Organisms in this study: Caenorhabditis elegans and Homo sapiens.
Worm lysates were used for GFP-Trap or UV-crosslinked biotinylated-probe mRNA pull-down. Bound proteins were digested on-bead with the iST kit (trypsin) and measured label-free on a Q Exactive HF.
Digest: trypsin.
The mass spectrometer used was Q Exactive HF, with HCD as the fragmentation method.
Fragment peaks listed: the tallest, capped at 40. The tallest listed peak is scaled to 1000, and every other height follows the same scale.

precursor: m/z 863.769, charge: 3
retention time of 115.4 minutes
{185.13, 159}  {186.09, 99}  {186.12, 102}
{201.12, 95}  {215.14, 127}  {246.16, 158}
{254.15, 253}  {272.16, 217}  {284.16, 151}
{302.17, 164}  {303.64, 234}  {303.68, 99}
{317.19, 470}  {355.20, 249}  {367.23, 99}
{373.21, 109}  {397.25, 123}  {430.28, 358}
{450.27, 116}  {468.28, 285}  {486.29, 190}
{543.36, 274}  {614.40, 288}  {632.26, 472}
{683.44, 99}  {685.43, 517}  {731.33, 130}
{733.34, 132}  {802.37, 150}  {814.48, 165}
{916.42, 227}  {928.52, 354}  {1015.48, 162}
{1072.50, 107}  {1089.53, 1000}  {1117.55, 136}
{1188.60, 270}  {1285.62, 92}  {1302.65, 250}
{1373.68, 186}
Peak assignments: y_2 +AR (246.16), y_3 +A (317.19), y_4 +I (430.28), y_5 +L (543.36), y_6 +A (614.40), y_7 +A (685.43), y_8 +E (814.48), y_10 +C[Carbamidomethyl]N[Deamidated] (1089.53), y_11 +V (1188.60), y_12 +N (1302.65), y_13 +A (1373.68), b_2 +LA (185.13), b_3 +S (272.16), b_5 +LT (486.29), b_12 (1117.55), y_10-NH3 (1072.50), y_12-NH3 (1285.62), b_3-H2O (254.15), b_4-H2O (367.23), b_5-H2O (468.28), AN internal (186.09), SL internal (201.12), LT internal (215.14), SLT-H2O internal (284.16), SLT internal (302.17), ASLT internal (373.21)
Leading candidate: LASLTPGFSGADVANVC[Carbamidomethyl]N[Deamidated]EAALIAAR [very strong]
Mods: carbamidomethylation on C17 and deamidation on N18
Chemical formula: C111H181N31O38S
Calculated mass: 2588.2905 Da
Share of listed intensity explained: 70%
Source protein: Mitochondrial inner membrane m-AAA protease component AFG3L2 (AFG3L2, Q9Y4W6)
Residues: 509-534
Observed mass: 2588.285 Da
Order taken from the database: L1-A2, L4-T5, P6-D12, C17-N18, A25-R26